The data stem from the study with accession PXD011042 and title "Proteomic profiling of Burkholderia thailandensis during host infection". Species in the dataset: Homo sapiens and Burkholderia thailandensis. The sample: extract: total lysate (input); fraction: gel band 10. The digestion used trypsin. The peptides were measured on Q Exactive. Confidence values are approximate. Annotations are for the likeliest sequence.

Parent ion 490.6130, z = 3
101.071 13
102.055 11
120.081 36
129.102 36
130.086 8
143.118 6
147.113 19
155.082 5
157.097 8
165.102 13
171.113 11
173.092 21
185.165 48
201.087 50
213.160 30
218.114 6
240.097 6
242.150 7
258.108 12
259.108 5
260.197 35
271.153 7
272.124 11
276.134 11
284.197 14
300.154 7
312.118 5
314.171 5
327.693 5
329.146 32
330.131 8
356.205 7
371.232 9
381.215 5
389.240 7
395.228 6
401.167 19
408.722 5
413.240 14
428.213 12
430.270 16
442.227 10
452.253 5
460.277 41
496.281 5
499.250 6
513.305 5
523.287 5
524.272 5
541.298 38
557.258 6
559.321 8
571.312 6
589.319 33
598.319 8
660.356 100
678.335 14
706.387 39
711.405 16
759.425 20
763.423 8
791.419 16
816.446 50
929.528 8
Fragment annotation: 101.07 is immonium Q; 102.06 is immonium E; 129.10 is y1-H2O+; 130.09 is y1-NH3+; 143.12 is int. VA-CO; 147.11 is y1+; 157.10 is int. GV; 171.11 is int. VA; 173.09 is int. AE-CO; 185.17 is a2+; 201.09 is int. AE; 213.16 is b2+; 240.10 is int. EQ-H2O; 242.15 is int. QL; 258.11 is int. EQ; 260.20 is y2+; 272.12 is int. AEA; 284.20 is b3+; 300.15 is int. VAE; 312.12 is int. EAE-H2O; 314.17 is int. AEI; 329.15 is int. AEQ; 330.13 is int. EAE; 371.23 is y3-H2O+; 389.24 is y3+; 395.23 is b4-H2O+; 401.17 is int. AEAE; 413.24 is b4+; 428.21 is int. VAEQ; 442.23 is int. AEQL; 460.28 is y4+; 513.31 is a5+; 523.29 is b5-H2O+; 524.27 is b5-NH3+; 541.30 is b5+; 571.31 is y5-H2O+; 589.32 is y5+; 660.36 is y6+; 711.41 is b7+; 759.43 is y7+; 816.45 is y8+; 929.53 is y9+
Candidate: IVAEQLGVAEAEIK
Match confidence: firm, 99%
Elemental formula: C65H112N16O22
Backbone bonds with an ion: 12 of 13
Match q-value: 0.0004
From protein: Acyl carrier protein (acpP, Q2SXU4)
Protein positions: 11-24
Measured neutral mass: 1468.817 Da
Order not shown by the fragments: I1-V2